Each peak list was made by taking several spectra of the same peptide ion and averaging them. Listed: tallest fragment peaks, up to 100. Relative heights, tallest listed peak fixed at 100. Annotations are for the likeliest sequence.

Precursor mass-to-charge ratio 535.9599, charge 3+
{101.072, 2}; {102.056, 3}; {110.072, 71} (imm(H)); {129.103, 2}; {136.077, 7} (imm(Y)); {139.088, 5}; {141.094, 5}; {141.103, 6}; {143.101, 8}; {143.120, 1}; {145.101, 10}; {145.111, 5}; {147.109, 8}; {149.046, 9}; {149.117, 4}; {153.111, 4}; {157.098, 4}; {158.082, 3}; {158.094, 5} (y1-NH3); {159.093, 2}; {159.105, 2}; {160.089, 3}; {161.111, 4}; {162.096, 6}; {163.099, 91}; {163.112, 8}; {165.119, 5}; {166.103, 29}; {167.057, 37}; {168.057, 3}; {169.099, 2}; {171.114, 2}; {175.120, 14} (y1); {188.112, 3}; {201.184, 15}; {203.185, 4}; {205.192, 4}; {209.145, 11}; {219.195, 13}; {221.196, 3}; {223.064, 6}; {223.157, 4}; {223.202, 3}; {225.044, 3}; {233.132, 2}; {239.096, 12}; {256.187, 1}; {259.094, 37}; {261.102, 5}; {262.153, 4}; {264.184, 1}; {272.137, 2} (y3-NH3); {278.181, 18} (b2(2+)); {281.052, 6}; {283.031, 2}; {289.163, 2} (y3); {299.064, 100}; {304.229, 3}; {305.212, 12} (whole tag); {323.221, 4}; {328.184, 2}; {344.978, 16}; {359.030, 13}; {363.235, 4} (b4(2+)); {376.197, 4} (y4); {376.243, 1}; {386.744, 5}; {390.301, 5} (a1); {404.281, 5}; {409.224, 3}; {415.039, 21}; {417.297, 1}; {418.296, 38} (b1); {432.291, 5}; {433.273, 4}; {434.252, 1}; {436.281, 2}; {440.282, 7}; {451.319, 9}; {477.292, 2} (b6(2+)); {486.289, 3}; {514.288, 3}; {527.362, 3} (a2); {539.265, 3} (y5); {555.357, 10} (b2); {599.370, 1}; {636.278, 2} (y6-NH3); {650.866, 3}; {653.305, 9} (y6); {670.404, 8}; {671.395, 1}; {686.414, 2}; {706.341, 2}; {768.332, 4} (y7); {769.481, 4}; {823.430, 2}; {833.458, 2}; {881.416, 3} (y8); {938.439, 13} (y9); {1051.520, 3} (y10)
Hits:
#1 (itraq8)-IHIGLDNYSGGR (99%)
PTMs: an iTRAQ 8-plex tag on the N-terminus
Protein match: tRNA uridine 5-carboxymethylaminomethyl modification enzyme MnmG (mnmG, P0A6U3)
Location: 163-174
Protein's organism: Escherichia coli
Stretches of unproven order: none

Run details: The sample was obtained from Escherichia coli. Tandem mass spectra were obtained by HCD.